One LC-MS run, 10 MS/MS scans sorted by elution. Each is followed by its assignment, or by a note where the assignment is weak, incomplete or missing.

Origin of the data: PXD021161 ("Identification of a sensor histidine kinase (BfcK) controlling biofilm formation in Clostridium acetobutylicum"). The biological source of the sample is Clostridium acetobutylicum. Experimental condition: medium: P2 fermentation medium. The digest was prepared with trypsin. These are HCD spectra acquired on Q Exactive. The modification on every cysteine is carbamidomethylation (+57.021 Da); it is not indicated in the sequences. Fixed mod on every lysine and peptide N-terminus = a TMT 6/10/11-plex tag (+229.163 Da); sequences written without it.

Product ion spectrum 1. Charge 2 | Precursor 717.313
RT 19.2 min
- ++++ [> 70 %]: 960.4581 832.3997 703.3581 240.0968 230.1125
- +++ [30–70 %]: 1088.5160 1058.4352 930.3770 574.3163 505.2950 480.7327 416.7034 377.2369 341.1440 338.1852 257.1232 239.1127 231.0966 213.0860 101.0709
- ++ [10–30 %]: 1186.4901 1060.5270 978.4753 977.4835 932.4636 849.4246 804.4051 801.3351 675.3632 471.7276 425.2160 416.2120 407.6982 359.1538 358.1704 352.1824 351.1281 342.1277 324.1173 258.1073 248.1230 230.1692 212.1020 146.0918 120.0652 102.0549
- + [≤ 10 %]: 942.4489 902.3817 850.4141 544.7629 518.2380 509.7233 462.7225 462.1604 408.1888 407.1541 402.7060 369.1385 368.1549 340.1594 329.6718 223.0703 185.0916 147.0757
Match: FQS[Phospho]EEQQQT, 99%
Share of listed intensity explained: 60%
Peptide ends: one end was not made by the enzyme
Assigned peaks: 832.40 is b5-H3PO4, 240.10 is internal EQ-H2O, 703.36 is b4-H3PO4, 960.46 is b6-H3PO4, 230.11 is y2-H2O, 101.07 is Imm-Q, 231.10 is y2-NH3, 930.38 is b5, 1088.52 is b7-H3PO4, 505.30 is b2, 574.32 is b3-H3PO4, 257.12 is internal QQ, 1058.44 is b6, 377.24 is b1, 120.07 is y1, 248.12 is y2, 358.17 is y3-H2O, 102.05 is y1-H2O, 1186.49 is b7, 230.17 is tag ion, 258.11 is internal EQ, 801.34 is b4, 359.15 is y3-NH3, 902.38 is a5

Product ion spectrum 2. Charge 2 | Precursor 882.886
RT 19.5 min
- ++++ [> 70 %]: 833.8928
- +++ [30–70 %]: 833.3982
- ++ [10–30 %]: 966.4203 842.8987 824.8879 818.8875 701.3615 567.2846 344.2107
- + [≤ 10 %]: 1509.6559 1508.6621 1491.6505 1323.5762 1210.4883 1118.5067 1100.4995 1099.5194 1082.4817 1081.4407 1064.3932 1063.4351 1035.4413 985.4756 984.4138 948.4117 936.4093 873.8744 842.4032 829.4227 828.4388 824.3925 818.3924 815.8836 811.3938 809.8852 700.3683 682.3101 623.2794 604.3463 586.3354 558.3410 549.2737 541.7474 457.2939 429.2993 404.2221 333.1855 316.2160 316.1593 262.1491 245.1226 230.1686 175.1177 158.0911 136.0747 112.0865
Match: NIEN[Deamidated]GASS[Phospho]DYAASR, 90%
Share of listed intensity explained: 61%
Assigned peaks: 833.89 is precursor-H3PO4++, 701.36 is b4, 567.28 is y5, 966.42 is y10-H3PO4, 344.21 is b1, 586.34 is b3, 457.29 is b2, 230.17 is tag ion, 175.12 is y1, 1100.50 is b9-H3PO4, 429.30 is a2, 682.31 is y6, 404.22 is y4, 333.19 is y3, 1081.44 is y11-H3PO4, 829.42 is b6, 262.15 is y2, 873.87 is precursor-H2O++, 245.12 is y2-NH3, 1064.39 is y10, 1210.49 is y12-H3PO4, 158.09 is y1-NH3, 316.16 is y3-NH3, 316.22 is a1, 136.07 is Imm-Y, 558.34 is a3, 985.48 is b8-H3PO4, 1323.58 is y13-H3PO4, 112.09 is Imm-R-NH3, 549.27 is y5-H2O

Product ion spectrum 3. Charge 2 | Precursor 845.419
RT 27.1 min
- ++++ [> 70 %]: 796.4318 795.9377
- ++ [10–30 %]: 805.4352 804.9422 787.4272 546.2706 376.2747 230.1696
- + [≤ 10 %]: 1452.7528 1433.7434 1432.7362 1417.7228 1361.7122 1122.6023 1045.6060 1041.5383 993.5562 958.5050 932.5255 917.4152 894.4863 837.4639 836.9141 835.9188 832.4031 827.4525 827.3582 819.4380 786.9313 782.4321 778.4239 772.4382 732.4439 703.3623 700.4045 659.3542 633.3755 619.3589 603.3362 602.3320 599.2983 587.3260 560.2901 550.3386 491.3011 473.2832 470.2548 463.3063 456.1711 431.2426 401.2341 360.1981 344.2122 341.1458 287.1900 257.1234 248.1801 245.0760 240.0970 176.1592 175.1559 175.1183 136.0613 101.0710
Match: GNS[Phospho]EVGHLNIGAGR, 99%
Share of listed intensity explained: 35%
Peptide ends: one end was not made by the enzyme
Assigned peaks: 796.43 is precursor-H3PO4++, 230.17 is tag ion, 894.49 is y9, 836.91 is precursor-NH3++, 470.25 is b3-H3PO4, 360.20 is y4, 993.56 is y10, 599.30 is b4-H3PO4, 700.40 is y7, 175.12 is y1, 401.23 is b2, 837.46 is y8, 287.19 is b1, 587.33 is y6, 1122.60 is y11, 560.29 is b9-H3PO4++, 473.28 is y5, 1417.72 is b13-H3PO4

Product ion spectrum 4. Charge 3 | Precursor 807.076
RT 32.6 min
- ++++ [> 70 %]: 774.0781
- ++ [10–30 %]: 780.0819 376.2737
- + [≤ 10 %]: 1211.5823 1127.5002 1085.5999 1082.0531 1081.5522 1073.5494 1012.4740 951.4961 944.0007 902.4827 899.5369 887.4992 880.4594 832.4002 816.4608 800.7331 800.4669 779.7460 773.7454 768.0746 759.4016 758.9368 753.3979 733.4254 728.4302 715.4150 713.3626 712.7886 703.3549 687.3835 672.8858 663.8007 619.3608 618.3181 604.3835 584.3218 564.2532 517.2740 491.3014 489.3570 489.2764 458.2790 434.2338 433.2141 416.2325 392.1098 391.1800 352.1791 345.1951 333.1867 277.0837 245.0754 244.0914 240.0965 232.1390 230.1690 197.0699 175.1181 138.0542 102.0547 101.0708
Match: GETLGLVGESGCGKT[Phospho]TTGR with an M+1 precursor, 50%; or GETLGLVGES[Phospho]GCGKTTTGR with an M+1 precursor, 45%
These differ only in where the modification sits.
Assigned peaks under the best match: 774.08 is precursor-H3PO4+++, 230.17 is tag ion, 944.00 is b15-H3PO4++, 434.23 is y4, 687.38 is b5, 800.47 is b6, 618.32 is y10-H3PO4++, 175.12 is y1, 800.73 is precursor-H2O+++, 1073.55 is b18-H3PO4++, 102.05 is Imm-E, 899.54 is b7, 1085.60 is b9, 902.48 is b14++, 232.14 is y2, 416.23 is b2, 517.27 is b3, 333.19 is y3

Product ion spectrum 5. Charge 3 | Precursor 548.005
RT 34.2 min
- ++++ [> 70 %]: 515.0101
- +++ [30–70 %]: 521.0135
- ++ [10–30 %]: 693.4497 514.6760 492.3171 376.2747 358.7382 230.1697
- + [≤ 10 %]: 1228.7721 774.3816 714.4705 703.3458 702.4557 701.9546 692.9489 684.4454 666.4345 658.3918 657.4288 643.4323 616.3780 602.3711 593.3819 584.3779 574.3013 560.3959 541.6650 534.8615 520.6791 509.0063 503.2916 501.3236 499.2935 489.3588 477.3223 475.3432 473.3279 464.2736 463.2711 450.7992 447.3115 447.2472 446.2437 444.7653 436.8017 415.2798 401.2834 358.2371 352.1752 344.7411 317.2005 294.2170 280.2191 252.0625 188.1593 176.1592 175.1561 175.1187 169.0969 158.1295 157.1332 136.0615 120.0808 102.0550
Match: KELAT[Phospho]LAK with an M+1 precursor, 99%
Share of listed intensity explained: 51%
Assigned peaks: 515.01 is precursor-H3PO4+++, 492.32 is b5-H3PO4++, 230.17 is tag ion, 376.27 is y1, 358.74 is b2++, 415.28 is b3++, 447.31 is y2, 450.80 is b4++, 560.40 is y3, 643.43 is y4-H3PO4, 463.27 is y6++, 541.67 is precursor-H2O+++, 714.47 is y5-H3PO4, 584.38 is b7-H3PO4++, 102.06 is Imm-E, 294.22 is b1++

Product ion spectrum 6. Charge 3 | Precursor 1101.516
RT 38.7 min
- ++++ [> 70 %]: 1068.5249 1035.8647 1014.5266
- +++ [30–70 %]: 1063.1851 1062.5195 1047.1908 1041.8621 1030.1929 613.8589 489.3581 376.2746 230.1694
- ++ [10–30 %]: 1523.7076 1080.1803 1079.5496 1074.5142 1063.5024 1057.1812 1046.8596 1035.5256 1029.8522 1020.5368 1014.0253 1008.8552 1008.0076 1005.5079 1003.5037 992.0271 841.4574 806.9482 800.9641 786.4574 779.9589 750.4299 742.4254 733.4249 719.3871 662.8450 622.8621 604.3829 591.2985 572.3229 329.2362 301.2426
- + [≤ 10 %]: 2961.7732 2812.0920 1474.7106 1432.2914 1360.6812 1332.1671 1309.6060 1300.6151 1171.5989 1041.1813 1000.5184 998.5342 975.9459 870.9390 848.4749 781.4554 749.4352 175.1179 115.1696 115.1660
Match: VNELS[Phospho]KDIGSEST[Phospho]EDQAM[Oxidation]EDIK with an M+1 precursor, 50%; or VNELS[Phospho]KDIGSES[Phospho]TEDQAM[Oxidation]EDIK with an M+1 precursor, 45%
These differ only in where the modification sits.
Assigned peaks under the best match: 1068.52 is precursor-H3PO4+++, 376.27 is y1, 230.17 is tag ion, 489.36 is y2, 1062.52 is y7-NH3, 613.86 is b7-H3PO4++, 806.95 is b11-H3PO4++, 1079.55 is y7, 742.43 is b10-H3PO4++, 572.32 is b3, 329.24 is b1, 604.38 is y3, 301.24 is a1, 733.42 is y4, 662.85 is b7++, 719.39 is b8++

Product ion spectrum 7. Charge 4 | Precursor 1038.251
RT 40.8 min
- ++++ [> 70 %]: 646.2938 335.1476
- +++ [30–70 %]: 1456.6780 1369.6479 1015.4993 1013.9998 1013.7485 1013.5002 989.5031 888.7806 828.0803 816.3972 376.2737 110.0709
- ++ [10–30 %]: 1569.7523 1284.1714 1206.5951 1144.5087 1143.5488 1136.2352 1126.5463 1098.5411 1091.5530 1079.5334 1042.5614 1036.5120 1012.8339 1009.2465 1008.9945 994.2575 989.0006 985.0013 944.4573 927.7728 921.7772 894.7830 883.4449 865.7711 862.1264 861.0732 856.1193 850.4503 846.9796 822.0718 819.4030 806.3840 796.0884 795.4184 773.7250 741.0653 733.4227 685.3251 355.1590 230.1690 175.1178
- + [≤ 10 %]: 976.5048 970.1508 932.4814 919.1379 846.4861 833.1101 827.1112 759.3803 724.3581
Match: ASNESTIT[Phospho]TTNKVVGS[Phospho]AHYLSPEQAQGIPVDCR with an M+1 precursor, 15%; or ASNESTIT[Phospho]T[Phospho]TNKVVGSAHYLSPEQAQGIPVDCR with an M+1 precursor, 15%; or ASNESTIT[Phospho]TT[Phospho]NKVVGSAHYLSPEQAQGIPVDCR with an M+1 precursor, 10%; or ASNESTITT[Phospho]TNKVVGS[Phospho]AHYLSPEQAQGIPVDCR with an M+1 precursor, 10%; or something else, 50%
These differ only in where the modification sits.
Assigned peaks under the best match: 646.29 is y5, 335.15 is y2, 1369.65 is y12, 1014.00 is precursor-H3PO4++++ M+2, 1013.75 is precursor-H3PO4++++ M+1, 1456.68 is y13, 1013.50 is precursor-H3PO4++++, 816.40 is y7, 1015.50 is y9, 110.07 is Imm-H, 944.46 is y8, 685.33 is y12++, 230.17 is tag ion, 806.38 is b18+++, 1569.75 is y14, 1091.55 is b17-H3PO4++, 355.16 is internal PEQ, 1143.55 is y10, 819.40 is b6, 1012.83 is y25+++, 175.12 is y1, 932.48 is b7, 759.38 is y6

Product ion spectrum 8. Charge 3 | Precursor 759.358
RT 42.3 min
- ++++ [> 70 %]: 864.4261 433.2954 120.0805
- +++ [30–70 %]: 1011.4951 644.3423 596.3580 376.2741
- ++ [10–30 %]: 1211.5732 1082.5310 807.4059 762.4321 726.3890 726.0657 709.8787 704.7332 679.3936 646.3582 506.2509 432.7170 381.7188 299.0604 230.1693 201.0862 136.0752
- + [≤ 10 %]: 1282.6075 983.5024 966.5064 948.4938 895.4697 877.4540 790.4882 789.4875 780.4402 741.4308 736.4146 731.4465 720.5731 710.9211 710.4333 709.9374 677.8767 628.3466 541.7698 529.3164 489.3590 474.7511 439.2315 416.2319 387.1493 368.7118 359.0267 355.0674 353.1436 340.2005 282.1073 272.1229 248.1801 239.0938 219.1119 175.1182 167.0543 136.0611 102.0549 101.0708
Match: ADIDYGFAEADTT[Phospho]YGK with an M+1 precursor, 95%
Share of listed intensity explained: 67%
Assigned peaks: 433.30 is y2, 120.08 is Imm-F, 864.43 is b6, 376.27 is y1, 1011.50 is b7, 596.36 is y3, 644.34 is b4, 230.17 is tag ion, 136.08 is Imm-Y, 679.39 is y4-H3PO4, 1082.53 is b8, 201.09 is internal AE, 1211.57 is b9, 807.41 is b5, 983.50 is a7, 416.23 is b2, 340.20 is y4-H3PO4++, 895.47 is y6-H3PO4, 1282.61 is b10, 529.32 is b3, 102.05 is Imm-E, 272.12 is internal AEA, 219.11 is internal FA, 780.44 is y5-H3PO4, 387.15 is internal AEAD, 966.51 is y7-H3PO4

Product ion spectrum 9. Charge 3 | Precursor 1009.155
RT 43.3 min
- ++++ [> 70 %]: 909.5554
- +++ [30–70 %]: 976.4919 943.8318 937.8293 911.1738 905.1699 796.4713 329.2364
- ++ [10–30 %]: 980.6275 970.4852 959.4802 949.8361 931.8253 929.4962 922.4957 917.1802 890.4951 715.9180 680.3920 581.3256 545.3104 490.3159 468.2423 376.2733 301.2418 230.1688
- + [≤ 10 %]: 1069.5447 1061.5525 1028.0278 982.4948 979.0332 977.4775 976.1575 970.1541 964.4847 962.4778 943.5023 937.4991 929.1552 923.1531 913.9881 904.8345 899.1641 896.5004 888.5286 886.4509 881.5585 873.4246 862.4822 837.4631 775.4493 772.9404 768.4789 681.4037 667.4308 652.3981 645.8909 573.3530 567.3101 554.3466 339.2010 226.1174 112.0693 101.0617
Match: VTDFGIAKAS[Phospho]NEST[Phospho]ITTT[Phospho]NK, 70%; or VTDFGIAKAS[Phospho]NES[Phospho]TITTT[Phospho]NK, 15%; or VTDFGIAKAS[Phospho]NEST[Phospho]ITT[Phospho]TNK, 5%
These differ only in where the modification sits.
Assigned peaks under the best match: 329.24 is b1, 976.49 is precursor-H3PO4+++, 230.17 is tag ion, 545.31 is b3, 490.32 is y2, 301.24 is a1, 376.27 is y1, 715.92 is b10-H3PO4++, 837.46 is b12-H3PO4++, 645.89 is b8++, 772.94 is b11-H3PO4++, 775.45 is y5-H3PO4, 573.35 is y3-H3PO4, 886.45 is b12++, 1028.03 is b15-H3PO4++, 681.40 is b9++, 1069.54 is y7-H3PO4, 873.42 is y5, 888.53 is y6-H3PO4, 862.48 is b6

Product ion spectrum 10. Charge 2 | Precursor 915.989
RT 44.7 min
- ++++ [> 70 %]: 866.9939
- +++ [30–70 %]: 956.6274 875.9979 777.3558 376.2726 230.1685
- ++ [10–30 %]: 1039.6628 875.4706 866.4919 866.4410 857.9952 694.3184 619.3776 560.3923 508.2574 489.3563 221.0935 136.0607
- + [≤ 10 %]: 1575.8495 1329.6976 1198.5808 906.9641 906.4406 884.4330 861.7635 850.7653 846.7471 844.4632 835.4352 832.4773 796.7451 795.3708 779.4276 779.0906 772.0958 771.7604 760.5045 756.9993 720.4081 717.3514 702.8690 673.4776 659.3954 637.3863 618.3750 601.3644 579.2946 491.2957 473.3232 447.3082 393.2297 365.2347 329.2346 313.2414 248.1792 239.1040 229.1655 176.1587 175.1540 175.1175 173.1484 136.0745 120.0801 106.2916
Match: YDADT[Phospho]PVSIALK, 99%
Share of listed intensity explained: 57%
Peptide ends: one end was not made by the enzyme
Assigned peaks: 866.99 is precursor-H3PO4++, 777.36 is b5-H3PO4, 230.17 is tag ion, 956.63 is y7, 376.27 is y1, 508.26 is b2, 694.32 is b4, 489.36 is y2, 560.39 is y3, 1039.66 is y8-H3PO4, 760.50 is y5, 393.23 is b1, 365.23 is a1, 673.48 is y4, 579.29 is b3, 136.07 is Imm-Y